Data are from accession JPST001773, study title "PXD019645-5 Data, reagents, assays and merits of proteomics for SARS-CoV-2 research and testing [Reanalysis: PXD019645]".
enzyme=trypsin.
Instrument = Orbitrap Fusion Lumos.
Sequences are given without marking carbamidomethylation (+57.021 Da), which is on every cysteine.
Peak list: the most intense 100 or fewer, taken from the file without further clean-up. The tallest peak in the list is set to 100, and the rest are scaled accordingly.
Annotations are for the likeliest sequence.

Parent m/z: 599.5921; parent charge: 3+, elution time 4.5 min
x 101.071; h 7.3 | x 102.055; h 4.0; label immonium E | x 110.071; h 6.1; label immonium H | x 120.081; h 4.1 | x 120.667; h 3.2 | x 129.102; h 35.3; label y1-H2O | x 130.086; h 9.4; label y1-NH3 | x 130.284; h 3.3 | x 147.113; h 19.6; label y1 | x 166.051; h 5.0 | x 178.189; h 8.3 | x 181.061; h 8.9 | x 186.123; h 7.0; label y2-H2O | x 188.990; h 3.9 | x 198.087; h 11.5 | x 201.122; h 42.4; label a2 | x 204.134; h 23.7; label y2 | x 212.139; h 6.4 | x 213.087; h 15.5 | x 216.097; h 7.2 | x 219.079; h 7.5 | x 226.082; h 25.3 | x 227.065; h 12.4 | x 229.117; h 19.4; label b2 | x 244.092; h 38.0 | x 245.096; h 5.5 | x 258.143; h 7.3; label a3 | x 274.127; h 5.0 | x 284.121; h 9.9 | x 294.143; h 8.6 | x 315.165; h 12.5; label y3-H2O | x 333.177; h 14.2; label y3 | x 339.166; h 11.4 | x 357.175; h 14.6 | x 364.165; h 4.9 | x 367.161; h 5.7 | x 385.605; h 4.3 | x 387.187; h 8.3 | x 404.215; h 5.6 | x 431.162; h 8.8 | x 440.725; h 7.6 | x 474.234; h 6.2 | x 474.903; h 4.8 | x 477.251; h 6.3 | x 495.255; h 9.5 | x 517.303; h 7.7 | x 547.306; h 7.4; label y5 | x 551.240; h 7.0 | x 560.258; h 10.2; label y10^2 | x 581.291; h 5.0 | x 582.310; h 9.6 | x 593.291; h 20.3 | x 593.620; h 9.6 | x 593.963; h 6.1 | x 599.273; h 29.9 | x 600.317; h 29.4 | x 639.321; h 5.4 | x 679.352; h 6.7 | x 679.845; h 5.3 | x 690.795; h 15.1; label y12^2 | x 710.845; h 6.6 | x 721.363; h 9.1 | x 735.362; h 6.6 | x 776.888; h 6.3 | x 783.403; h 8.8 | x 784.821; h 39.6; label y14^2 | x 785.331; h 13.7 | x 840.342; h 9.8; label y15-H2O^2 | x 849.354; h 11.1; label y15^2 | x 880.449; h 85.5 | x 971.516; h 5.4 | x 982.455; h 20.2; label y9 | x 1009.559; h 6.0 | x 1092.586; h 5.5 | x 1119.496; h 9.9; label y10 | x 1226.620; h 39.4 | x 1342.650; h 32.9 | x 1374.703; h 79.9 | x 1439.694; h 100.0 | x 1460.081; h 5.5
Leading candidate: VEGMTCHSCTSTIEGK
Certainty: confident
Could also be: -
Mods: only the fixed ones
Precursor error: +0.3 ppm
Share of listed intensity explained: 28%
Bond coverage: 9 of 15
Another precursor seems to contribute: QDLPDAM[Oxidation]KPHEIQEK, 3+, precursor 598.96. Ions: b2 244.092, b3 357.175, y3 404.215, y6 783.403, y7 880.449, y10 1226.620